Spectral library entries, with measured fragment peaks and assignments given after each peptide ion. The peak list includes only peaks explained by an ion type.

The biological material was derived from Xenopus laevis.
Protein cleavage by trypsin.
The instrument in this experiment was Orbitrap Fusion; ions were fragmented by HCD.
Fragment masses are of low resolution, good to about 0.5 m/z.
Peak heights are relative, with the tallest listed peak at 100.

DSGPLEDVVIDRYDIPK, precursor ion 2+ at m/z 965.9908
[129.07, 14] y1-H2O
[136.15, 4] Imm-Y
[147.08, 12] y1
[226.18, 13] y2-H2O
[242.09, 4] b3-H2O
[244.14, 100] y2
[340.24, 5] y3-NH3
[357.15, 22] b4 or y3
[442.22, 4] a5
[455.19, 8] y4-NH3
[470.18, 6] b5
[599.27, 6] b6
[714.34, 5] b7
[791.48, 9] y6
[813.39, 7] b8
[836.56, 13] y14^2
[865.16, 12] y15^2
[888.43, 6] y7-H2O
[899.50, 5] y16-H2O^2
[906.42, 9] y7
[908.62, 16] y16^2
[1019.50, 11] y8
[1118.55, 20] y9
[1119.59, 11] y9 13C
[1122.61, 6] b11-H2O
[1217.62, 9] y10
[1332.69, 17] y11
[1333.70, 10] y11 13C
[1459.80, 5] b13
[1461.78, 10] y12
[1462.76, 8] y12 13C
[1574.66, 32] b14 or y13
[1687.81, 21] b15
[1688.77, 19] b15 13C
Estimated probability: 99%